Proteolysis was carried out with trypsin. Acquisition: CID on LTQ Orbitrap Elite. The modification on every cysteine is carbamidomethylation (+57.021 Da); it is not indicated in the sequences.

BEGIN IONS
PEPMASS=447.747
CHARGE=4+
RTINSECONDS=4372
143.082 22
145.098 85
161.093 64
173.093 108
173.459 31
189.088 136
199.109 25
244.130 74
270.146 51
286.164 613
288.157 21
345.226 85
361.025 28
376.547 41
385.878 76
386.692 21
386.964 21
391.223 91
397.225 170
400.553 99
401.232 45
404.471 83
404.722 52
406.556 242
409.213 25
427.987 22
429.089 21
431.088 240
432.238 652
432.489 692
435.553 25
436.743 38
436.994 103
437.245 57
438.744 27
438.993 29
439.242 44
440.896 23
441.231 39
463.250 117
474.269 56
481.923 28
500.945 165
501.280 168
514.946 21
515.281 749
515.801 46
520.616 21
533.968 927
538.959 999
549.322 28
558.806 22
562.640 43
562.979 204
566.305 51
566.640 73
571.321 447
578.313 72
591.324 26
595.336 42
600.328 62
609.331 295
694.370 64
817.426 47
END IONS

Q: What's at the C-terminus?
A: Arginine (R)

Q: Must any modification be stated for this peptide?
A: Modifications to report: none.

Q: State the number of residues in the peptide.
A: A total of 16 residues.

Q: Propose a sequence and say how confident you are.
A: TSVLPEHKDPLPEVAR, firm, 99%

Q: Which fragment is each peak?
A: y14+++ = 533.968; y5++ = 286.164; y5 = 571.321; b11++ = 609.331; b11+++ = 406.556; y15+++ = 562.979; y13+++ iso1 = 501.280; y13+++ = 500.945; b2 = 189.088; y12+++ = 463.250; y3 = 345.226; internal-KD = 244.130; a2 = 161.093; y12++ = 694.370; b11-H2O++ = 600.328; y4 = 474.269; b3-H2O = 270.146; b13+++ = 481.923; b3 = 288.157; b14+++ = 514.946

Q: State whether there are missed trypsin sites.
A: Missed after K8; count 1.

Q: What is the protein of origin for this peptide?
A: phosphatidylinositol-3,4-bisphosphate 4-phosphatase (Inpp4b, E9PVM3), residues 127 to 142.

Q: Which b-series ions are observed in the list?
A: b2, b3, b11, b13 and b14.

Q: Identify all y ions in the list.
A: y3, y4, y5, y12, y13, y14 and y15.